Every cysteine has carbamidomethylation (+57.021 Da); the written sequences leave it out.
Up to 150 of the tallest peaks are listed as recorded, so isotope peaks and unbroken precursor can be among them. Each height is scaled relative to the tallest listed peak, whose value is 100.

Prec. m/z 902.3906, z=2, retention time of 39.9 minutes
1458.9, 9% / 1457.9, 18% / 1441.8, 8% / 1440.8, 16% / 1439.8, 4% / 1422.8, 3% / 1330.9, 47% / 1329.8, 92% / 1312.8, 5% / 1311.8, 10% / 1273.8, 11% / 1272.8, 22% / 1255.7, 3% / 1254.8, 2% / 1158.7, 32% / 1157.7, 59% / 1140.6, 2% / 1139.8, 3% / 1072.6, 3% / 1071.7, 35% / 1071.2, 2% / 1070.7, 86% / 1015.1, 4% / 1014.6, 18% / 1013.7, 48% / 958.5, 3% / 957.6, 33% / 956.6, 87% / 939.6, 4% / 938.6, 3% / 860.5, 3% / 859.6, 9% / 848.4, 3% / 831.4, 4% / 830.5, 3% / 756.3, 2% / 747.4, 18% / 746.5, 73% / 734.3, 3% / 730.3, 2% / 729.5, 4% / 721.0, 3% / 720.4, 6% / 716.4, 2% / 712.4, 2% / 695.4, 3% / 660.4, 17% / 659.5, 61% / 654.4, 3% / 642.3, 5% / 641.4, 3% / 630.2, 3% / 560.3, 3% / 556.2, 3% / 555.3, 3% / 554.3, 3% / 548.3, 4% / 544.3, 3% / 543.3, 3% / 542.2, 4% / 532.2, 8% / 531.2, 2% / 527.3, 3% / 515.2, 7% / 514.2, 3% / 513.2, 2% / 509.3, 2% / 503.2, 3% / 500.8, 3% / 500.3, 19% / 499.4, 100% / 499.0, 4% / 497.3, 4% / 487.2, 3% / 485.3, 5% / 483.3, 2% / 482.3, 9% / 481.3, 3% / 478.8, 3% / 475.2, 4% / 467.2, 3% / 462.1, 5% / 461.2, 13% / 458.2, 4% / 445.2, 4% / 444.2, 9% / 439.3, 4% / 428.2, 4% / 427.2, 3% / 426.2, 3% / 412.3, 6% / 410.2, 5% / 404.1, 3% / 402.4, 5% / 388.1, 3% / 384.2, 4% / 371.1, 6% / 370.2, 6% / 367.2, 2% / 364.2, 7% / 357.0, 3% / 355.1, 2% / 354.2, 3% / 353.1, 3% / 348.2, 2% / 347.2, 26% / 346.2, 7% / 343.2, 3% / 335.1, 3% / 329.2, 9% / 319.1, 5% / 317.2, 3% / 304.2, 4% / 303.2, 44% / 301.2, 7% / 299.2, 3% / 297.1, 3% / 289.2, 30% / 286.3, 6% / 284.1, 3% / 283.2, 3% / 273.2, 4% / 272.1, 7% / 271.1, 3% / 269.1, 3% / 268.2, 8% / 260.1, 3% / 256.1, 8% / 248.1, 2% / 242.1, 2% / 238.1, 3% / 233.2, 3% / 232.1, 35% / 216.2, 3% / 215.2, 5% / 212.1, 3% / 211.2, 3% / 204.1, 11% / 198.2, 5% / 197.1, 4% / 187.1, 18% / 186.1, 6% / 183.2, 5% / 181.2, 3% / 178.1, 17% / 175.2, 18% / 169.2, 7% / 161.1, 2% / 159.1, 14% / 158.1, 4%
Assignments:
175.2 → y1
232.1 → y2
303.2 → y3
402.4 → y4
499.4 → y5
659.5 → y6
746.5 → y7
859.6 → y8
956.6 → y9
1013.7 → y10
1070.7 → y11
1157.7 → y12
1272.8 → y13
1329.8 → y14
1457.9 → y15
187.1 → b2
347.2 → b3
475.2 → b4
734.3 → b7
848.4 → b9
215.2 → y2-NH3
286.3 → y3-NH3
938.6 → y9-H2O
939.6 → y9-NH3
1254.8 → y13-H2O
1255.7 → y13-NH3
1311.8 → y14-H2O
1439.8 → y15-H2O
1440.8 → y15-NH3
169.2 → b2-H2O
329.2 → b3-H2O
458.2 → b4-NH3
514.2 → b5-H2O
515.2 → b5-NH3
630.2 → b6-NH3
716.4 → b7-H2O
830.5 → b9-H2O
831.4 → b9-NH3
159.1 → a2
500.3 → y5+i
660.4 → y6+i
747.4 → y7+i
860.5 → y8+i
957.6 → y9+i
1014.6 → y10+i
1158.7 → y12+i
1273.8 → y13+i
1330.9 → y14+i
1441.8 → y15-NH3+i
1458.9 → y15+i
ID: DACQGDSGGPLSCPVAGR (0.99)
Calculated monoisotopic mass: 1802.7676 Da | Mass error: -0.5 ppm | Matched intensity: 71% | Residues whose order the peaks leave open: D1-A2

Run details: The digesting enzyme was trypsin. Fragment ions were generated by HCD. Fragment m/z values are accurate only to about 0.5.